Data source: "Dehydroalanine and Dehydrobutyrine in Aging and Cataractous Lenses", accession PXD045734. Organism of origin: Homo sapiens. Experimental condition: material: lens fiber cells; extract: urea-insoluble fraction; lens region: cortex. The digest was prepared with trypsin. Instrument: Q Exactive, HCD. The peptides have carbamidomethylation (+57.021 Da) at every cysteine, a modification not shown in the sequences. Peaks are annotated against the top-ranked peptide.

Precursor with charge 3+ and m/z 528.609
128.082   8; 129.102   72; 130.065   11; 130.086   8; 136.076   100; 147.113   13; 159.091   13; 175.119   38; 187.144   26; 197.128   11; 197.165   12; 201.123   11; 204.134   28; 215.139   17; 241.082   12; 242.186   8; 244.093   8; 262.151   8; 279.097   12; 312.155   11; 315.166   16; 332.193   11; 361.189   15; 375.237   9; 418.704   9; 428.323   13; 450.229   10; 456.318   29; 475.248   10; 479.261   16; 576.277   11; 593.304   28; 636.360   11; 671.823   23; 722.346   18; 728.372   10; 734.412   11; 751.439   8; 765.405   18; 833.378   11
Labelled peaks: y1-H2O = 129.102, y1-NH3 = 130.086, imm. Y = 136.076, y1 = 147.113, internal IT-CO = 187.144, internal IT-H2O = 197.128, y2 = 204.134, internal IT = 215.139, b2 = 242.186, internal DQ = 244.093, internal YD = 279.097, y3-NH3 = 315.166, y3 = 332.193, a4 = 428.323, b4 = 456.318, y4 = 479.261, y5-NH3 = 576.277, y5 = 593.304, y11++ = 671.823, y6 = 722.346, b6 = 734.412, y7-NH3 = 833.378
Candidate peptides:
1. KITIYDQENFQGK (confidence 99%)
Calculated monoisotopic mass: 1582.7991 Da | Cleavages seen: 9 of 12 | Protein: Beta-crystallin A3 (CRYBA1, P05813) | Protein's organism: Homo sapiens | Specificity: one end was not made by the enzyme | Stretches of unproven order: K1-I2, T3-I4, Y5-D6